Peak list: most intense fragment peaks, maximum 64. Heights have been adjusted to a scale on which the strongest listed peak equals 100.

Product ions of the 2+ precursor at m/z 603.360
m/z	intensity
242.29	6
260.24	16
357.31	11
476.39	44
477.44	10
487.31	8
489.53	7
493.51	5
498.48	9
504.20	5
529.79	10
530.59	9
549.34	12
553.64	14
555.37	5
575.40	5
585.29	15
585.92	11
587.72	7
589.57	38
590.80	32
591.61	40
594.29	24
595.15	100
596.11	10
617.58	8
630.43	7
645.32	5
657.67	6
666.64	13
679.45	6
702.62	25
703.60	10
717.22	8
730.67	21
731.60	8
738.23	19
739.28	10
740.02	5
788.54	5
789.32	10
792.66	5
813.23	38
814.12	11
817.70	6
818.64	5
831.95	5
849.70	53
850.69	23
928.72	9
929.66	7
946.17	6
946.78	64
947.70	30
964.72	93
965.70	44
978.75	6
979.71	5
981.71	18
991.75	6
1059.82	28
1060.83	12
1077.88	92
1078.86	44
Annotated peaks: 964.72 y8+ | 1077.88 y9+ | 946.78 b8+ | 849.70 y7+ | 476.39 y4+ | 965.70 y8+ isotope | 1078.86 y9+ isotope | 589.57 y5+ | 1059.82 b9+ | 702.62 y6+ | 850.69 y7+ isotope | 730.67 b6+ | 260.24 y2+ | 1060.83 b9+ isotope | 357.31 b3+ | 703.60 y6+ isotope | 477.44 y4+ isotope | 928.72 b8-H2O+ | 487.31 b4-NH3+ | 731.60 b6+ isotope | 617.58 b5+ | 817.70 b7+
Match: KLDFLISELK (confident, 99%)
Modifications: none; Elemental formula: C57H96N12O16; Calculated monoisotopic mass: 1204.7067 Da; Matched intensity: 54%; Backbone bonds with an ion: 9 of 9; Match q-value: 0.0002; Protein match: phosphoenolpyruvate carboxylase (SELMODRAFT_148941, D8RQ18); Location: 557-566; Protein's organism: Selaginella moellendorffii; Precursor neutral mass: 1204.705 Da; Order not shown by the fragments: none

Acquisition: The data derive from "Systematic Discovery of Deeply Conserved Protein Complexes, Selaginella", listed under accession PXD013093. The sample material stems from Selaginella moellendorffii. The sample: run type: fraction series; material: green tissue; extract: native protein extract, size exclusion chromatography; fraction: SEC fraction 04. The protease here was trypsin. The measurements were made on Orbitrap Fusion Lumos. MS2 resolution: low (0.5 m/z tolerance).